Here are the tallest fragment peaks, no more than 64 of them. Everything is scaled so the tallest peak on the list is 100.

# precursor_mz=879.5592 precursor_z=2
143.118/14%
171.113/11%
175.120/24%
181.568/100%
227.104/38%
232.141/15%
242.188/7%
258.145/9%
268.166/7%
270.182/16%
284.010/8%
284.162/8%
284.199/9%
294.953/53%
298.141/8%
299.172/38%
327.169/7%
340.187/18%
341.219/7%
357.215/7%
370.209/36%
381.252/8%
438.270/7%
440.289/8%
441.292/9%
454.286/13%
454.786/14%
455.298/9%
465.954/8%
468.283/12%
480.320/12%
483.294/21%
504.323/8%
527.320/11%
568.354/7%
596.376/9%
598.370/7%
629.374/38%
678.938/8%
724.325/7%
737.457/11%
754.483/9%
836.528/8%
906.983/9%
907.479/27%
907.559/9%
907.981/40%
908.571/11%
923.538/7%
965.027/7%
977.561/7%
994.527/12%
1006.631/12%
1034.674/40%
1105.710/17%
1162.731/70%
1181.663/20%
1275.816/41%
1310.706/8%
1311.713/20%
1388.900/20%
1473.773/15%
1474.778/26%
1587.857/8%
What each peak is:
143.12: Imm-K(ac)
175.12: y1
284.20: internal IIG
299.17: b3
341.22: internal LLGG
370.21: b4
455.30: a5
483.29: b5
596.38: b6
598.37: y6
1034.67: y10
1105.71: y11
1162.73: y12
1275.82: y13
1388.90: y14
Likeliest peptide: AGK(+42.01)AIIGAPLLLGGPVLR
Estimated probability: 90%
Also possible: none close
Elemental formula: C82H144N22O20
Calculated mass: 1757.0927 Da
Share of listed intensity explained: 33%
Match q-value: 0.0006
From protein: WD repeat-containing protein PAC11 (PAC11, P40960)
Protein's organism: Saccharomyces cerevisiae
Measured neutral mass: 1757.104 Da
Residues the ladder does not order: A1-K3, P9-L12, G13-L17

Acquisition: The sample was prepared from Saccharomyces cerevisiae. Bead-beating lysis, reduction/alkylation, LysC digestion (or Sulfo-NHS acetylation plus trypsin for Lys variants), C18 stage-tip desalting; C18 nanoLC 95-min gradient, Orbitrap Eclipse data-dependent HCD MS/MS. The protease used was trypsin. Mass spectrometer Orbitrap Eclipse, fragmentation HCD.